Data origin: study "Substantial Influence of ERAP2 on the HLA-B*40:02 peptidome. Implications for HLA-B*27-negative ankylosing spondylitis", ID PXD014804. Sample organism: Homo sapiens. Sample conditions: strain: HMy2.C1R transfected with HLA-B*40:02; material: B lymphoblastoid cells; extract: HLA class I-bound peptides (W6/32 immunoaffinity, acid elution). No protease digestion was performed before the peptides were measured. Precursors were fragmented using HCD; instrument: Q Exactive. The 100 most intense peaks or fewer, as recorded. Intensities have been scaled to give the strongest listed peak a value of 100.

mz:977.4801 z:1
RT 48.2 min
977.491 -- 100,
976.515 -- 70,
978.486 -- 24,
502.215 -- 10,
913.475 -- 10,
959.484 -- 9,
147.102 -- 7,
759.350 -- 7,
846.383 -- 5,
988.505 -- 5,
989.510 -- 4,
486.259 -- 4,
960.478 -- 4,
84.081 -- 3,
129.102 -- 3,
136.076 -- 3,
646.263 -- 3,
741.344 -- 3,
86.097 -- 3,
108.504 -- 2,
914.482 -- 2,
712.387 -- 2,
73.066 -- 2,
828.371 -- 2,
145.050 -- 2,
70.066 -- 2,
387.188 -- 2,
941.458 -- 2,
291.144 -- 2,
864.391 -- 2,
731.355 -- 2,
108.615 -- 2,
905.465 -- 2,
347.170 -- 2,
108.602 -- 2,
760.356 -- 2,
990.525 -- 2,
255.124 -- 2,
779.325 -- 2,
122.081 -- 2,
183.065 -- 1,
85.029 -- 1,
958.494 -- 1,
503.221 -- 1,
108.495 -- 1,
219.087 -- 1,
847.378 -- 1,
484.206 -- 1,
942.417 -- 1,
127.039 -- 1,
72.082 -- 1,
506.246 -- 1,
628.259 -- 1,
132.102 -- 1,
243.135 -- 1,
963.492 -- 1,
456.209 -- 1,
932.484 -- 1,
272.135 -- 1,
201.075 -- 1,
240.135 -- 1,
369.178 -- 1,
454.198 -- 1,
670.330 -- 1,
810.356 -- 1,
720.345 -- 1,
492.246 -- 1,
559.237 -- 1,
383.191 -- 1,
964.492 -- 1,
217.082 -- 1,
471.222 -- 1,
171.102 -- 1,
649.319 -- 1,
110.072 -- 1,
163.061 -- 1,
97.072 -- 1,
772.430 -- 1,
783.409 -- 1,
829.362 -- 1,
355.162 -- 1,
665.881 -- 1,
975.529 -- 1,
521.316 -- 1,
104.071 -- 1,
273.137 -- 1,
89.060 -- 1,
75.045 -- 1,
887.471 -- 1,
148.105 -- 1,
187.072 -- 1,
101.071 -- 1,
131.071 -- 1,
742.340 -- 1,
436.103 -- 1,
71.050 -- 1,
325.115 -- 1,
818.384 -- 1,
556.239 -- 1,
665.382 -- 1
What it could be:
1) KEEDGSLSL 0.99
PTMs: none
Theoretical neutral mass: 976.4713 Da
Precursor error: +1.6 ppm
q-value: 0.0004
From protein: Transcription intermediary factor 1-beta (TRIM28, Q13263)
Location: 676-684
Order not shown by the fragments: K1-E2
Fragment annotation:
84.081 → imm. K-NH3
86.097 → imm. L/I
132.102 → y1
387.188 → b3
484.206 → b4-H2O
502.215 → b4
503.221 → b4 M+1
559.237 → b5
628.259 → b6-H2O
646.263 → b6
720.345 → y7
731.355 → a7
741.344 → b7-H2O
759.350 → b7
760.356 → b7 M+1
818.384 → a8
828.371 → b8-H2O
829.362 → b8-NH3
846.383 → b8